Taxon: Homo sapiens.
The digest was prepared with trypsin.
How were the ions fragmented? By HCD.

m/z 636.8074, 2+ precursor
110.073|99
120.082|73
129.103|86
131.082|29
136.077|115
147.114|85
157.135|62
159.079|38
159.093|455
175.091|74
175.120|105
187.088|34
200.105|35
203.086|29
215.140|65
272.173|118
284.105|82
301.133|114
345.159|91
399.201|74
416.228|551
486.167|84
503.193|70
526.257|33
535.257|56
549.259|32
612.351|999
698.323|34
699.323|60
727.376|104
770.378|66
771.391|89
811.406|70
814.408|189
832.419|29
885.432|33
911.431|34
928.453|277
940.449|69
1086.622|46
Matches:
1. SAWNSDPVPGSR, probability 0.99
Modified residues: none
Precursor error: +8.5 ppm
Backbone bonds with an ion: 7 of 11
From protein: Ubiquitin carboxyl-terminal hydrolase 54 (USP54, Q70EL1)
What each peak is:
110.073|99 [?]
120.082|73 [?]
129.103|86 [?]
131.082|29 [a2]
136.077|115 [?]
147.114|85 [?]
157.135|62 [?]
159.079|38 [b2]
159.093|455 [imm(W)]
175.091|74 [?]
175.120|105 [y1]
187.088|34 [?]
200.105|35 [?]
203.086|29 [?]
215.140|65 [?]
272.173|118 [?]
284.105|82 [?]
301.133|114 [int WN]
345.159|91 [b3]
399.201|74 [y4-17]
416.228|551 [y4]
486.167|84 [?]
503.193|70 [int WNSD]
526.257|33 [?]
535.257|56 [?]
549.259|32 [y10-17^2]
612.351|999 [y6]
698.323|34 [?]
699.323|60 [?]
727.376|104 [y7]
770.378|66 [?]
771.391|89 [?]
811.406|70 [?]
814.408|189 [y8]
832.419|29 [?]
885.432|33 [?]
911.431|34 [y9-17]
928.453|277 [y9]
940.449|69 [?]
1086.622|46 [?]